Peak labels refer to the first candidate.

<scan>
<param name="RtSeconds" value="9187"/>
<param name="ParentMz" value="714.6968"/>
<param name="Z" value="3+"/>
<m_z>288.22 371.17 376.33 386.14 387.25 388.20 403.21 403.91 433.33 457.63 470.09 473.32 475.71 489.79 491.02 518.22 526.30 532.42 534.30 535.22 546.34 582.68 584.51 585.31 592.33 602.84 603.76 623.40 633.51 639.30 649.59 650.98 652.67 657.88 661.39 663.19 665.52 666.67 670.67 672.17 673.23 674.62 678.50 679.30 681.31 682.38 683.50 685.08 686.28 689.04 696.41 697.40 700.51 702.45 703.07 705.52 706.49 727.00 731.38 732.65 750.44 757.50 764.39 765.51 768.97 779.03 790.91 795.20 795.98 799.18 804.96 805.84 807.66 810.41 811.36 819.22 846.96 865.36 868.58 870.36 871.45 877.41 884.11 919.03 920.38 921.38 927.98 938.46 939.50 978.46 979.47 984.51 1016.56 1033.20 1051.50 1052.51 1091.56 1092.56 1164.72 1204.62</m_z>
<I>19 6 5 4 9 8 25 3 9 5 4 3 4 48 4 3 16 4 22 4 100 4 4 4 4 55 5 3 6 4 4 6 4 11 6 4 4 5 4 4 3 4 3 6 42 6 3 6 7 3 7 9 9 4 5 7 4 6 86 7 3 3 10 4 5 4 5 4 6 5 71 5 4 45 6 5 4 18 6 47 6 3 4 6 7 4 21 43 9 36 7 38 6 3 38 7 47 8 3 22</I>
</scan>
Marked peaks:
288.22: y2
386.14: y3-NH3
403.21: y3
433.33: b6²⁺
489.79: b7²⁺
526.30: y8²⁺
534.30: y4
535.22: y4+i
546.34: b8²⁺
592.33: b3
602.84: b9²⁺
639.30: y10²⁺
657.88: b10-H2O²⁺
679.30: b4
681.31: y5
682.38: y5+i
731.38: b11²⁺
750.44: b5
804.96: b12²⁺
810.41: y6
811.36: y6+i
865.36: b6
870.36: b13²⁺
920.38: y7-H2O
927.98: b14²⁺
938.46: y7
939.50: y7+i
978.46: b7
979.47: b7+i
984.51: b15²⁺
1051.50: y8
1052.51: y8+i
1091.56: b8
1092.56: b8+i
1204.62: b9
Assignment: [TMT6plex]-M[Oxidation]QSSADLIIQEFMDLR
Certainty: confident, 99%
Runners-up: -
Molecular formula: C89[13C]4H153N22[15N]O30S2; Precursor error: -0.7 ppm; Backbone bonds with an ion: 13 of 15; Source protein: Dystonin (DST, Q03001); Observed mass: 2141.069 Da

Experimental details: Species of origin: Homo sapiens. Sample conditions: fraction: 5. The protease here was trypsin. For these measurements the instrument was Orbitrap Fusion Lumos and fragmentation was done by CID. Fragment m/z values are accurate only to about 0.5.